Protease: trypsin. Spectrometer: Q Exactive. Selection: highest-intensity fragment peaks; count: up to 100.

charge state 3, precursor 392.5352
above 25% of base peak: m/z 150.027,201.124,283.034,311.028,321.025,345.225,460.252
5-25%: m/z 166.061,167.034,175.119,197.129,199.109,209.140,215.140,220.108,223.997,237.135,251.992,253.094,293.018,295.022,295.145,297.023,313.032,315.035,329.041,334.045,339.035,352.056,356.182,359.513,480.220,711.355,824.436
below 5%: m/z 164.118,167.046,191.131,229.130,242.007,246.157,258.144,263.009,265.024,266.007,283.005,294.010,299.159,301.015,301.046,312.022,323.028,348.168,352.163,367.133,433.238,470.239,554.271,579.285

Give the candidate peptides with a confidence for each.
VHDLGGHDVAR (prob. 0.99)

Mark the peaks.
{"460.252": "y4", "345.225": "y3", "711.355": "y7", "237.135": "b2", "175.119": "y1", "359.513": "y10 3+", "209.140": "a2", "356.182": "y7 2+", "824.436": "y8", "352.163": "b3", "246.157": "y2", "470.239": "y9 2+", "299.159": "y5 2+", "579.285": "b6", "229.130": "y2-NH3"}